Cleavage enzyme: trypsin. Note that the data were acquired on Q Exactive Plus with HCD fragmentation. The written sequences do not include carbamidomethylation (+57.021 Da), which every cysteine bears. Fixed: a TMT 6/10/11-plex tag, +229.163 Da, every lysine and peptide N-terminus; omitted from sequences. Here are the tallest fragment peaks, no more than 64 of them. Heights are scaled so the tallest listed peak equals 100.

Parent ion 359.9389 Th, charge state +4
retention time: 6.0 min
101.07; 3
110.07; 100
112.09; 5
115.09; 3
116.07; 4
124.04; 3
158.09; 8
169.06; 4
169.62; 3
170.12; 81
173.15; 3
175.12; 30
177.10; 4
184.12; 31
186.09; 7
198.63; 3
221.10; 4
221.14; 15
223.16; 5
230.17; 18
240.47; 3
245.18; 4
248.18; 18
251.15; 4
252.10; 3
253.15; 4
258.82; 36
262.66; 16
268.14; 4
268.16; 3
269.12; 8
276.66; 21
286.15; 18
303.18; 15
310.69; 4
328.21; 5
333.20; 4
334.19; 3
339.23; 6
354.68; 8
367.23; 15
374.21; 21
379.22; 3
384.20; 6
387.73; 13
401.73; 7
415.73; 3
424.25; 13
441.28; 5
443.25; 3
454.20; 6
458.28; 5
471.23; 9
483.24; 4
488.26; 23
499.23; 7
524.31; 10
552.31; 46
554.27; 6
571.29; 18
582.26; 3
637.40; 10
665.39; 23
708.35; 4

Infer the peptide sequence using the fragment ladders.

A precursor at m/z 359.9389 with charge 4+ means a neutral mass of 1435.726 Da.

y-ion series, C-terminus onward, starting at 19.018 (water plus a proton):
y1 175.12: +156.10 = R
y2 303.18: +128.06 = Q
y3 374.21: +71.03 = A
y4 488.26: +114.05 = N
Intact peptide (MH+) less the final y ion: 948.47 = an open gap

b series | from N-terminus | start H+ (1.007):
b1 367.23: +366.22 = H with the terminal +229.16
b2 424.25: +57.02 = G
b3 552.31: +128.06 = Q
b4 665.39: +113.08 = L/I

From b 665.39, y 488.26 and the neutral mass: 284.09 = a gap, perhaps H + M(+15.99)

That gives HGQL(284.09 Da)NAQR; these steps do not settle the rest. I and L are not distinguished.

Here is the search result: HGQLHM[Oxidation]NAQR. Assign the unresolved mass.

284.09 Da is HM[Oxidation], whose residues add up to 284.094.
Calculated mass 1435.731 Da; observed 1435.726 Da.

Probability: 99%
Fragment matches: 110.07 -> imm H, 552.31 -> b3, 184.12 -> b1++, 175.12 -> y1, 665.39 -> b4, 488.26 -> y4, 276.66 -> b3++, 374.21 -> y3, 571.29 -> y5-CH4SO, 286.15 -> y2-NH3, 230.17 -> whole tag, 367.23 -> b1, 303.18 -> y2, 424.25 -> b2, 637.40 -> a4, 524.31 -> a3, 471.23 -> y4-NH3, 158.09 -> y1-NH3, 401.73 -> b5++, 186.09 -> GQ internal, 339.23 -> a1, 223.16 -> LH-CO internal, 112.09 -> imm R-NH3, 708.35 -> y6-CH4SO, 251.15 -> LH internal, 333.20 -> b4++, 268.16 -> b5+++, 101.07 -> imm Q